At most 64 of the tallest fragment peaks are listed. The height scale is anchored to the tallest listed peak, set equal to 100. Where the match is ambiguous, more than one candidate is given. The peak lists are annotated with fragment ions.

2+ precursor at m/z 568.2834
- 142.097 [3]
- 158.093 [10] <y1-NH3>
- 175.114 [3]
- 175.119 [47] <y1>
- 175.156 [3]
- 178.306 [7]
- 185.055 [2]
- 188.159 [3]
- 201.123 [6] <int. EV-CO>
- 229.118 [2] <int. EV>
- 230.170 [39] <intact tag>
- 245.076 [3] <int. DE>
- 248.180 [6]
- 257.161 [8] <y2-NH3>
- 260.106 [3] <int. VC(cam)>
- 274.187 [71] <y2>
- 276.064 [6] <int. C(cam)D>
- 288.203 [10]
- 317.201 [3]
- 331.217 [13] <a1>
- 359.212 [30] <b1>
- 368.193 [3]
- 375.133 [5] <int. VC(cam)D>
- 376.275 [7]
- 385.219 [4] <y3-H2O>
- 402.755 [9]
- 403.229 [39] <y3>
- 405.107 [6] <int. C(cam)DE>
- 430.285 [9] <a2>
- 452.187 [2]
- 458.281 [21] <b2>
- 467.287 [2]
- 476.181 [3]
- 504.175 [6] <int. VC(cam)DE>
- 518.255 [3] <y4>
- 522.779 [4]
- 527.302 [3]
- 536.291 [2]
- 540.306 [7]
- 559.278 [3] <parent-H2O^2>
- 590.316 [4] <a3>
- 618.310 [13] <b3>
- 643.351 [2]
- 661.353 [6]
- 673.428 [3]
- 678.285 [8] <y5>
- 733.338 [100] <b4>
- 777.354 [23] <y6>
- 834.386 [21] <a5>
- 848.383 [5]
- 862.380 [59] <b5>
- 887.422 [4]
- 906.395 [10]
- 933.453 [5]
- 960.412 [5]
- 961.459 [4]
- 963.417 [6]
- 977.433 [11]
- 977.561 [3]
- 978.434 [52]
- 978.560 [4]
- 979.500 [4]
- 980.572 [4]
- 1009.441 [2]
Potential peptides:
1) (tmt)-EVC(cam)DEVR	99%
Modifications: a TMT 6/10/11-plex tag on the N-terminus and carbamidomethylation on C3 | Elemental formula: C43[13C]4H79N12[15N]O17S | Calculated monoisotopic mass: 1134.5542 Da | Backbone bonds with an ion: 6 of 6 | Source protein: Serine hydroxymethyltransferase, mitochondrial (Shmt2, Q9CZN7) | Position in protein: 239-245 | Protein's organism: Mus musculus | Precursor neutral mass: 1134.552 Da | Stretches of unproven order: none

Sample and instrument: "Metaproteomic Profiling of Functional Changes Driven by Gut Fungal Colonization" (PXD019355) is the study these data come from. In terms of species, the sample is from Mus musculus. Conditions of this sample: material: jejunal tissue. Proteins were subjected to digestion with trypsin. Instrument used: Orbitrap Fusion Lumos. Fragmentation used: HCD.